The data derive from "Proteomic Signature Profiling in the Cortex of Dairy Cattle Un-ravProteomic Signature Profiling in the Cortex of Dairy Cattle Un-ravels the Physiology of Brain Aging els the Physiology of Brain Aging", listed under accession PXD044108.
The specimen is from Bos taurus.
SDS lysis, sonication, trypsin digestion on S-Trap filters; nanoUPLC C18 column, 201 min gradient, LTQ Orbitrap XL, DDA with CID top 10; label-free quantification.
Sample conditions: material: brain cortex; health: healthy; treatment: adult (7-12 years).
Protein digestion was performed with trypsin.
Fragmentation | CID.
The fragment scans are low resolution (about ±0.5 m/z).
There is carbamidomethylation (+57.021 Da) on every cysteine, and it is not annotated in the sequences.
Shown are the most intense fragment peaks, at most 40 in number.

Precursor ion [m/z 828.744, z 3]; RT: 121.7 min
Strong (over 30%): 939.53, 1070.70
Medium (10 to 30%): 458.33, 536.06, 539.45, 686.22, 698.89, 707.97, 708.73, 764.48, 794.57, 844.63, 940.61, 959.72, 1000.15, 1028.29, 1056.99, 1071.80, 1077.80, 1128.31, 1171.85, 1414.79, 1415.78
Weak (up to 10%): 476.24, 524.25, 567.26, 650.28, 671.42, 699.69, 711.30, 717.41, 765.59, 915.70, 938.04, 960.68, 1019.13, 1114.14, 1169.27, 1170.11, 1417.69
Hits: {"ACVVHGSDLKDMTPEQLDDILK": 0.90}
Modified residues: only the fixed ones; Chemical formula: C105H174N28O37S2; Protein: Sodium/potassium-transporting ATPase subunit alpha-1 (ATP1A1, Q08DA1); Position in protein: 660-681; Taxon: Bos taurus
Fragment matches: 844.63 [y7]; 1070.70 [y9]; 536.06 [y9 2+]; 1171.85 [y10]; 1417.69 [y12]; 959.72 [y17 2+]; 1028.29 [y18 2+]; 1077.80 [y19 2+]; 567.26 [b5]; 711.30 [b7]; 939.53 [b9]; 1414.79 [b13]; 707.97 [b13 2+]; 764.48 [y13-H2O 2+]; 1019.13 [y18-H2O 2+]; 698.89 [b13-H2O 2+ or b19-H2O 3+]; 940.61 [b9 iso1]; 1071.80 [y9 iso1]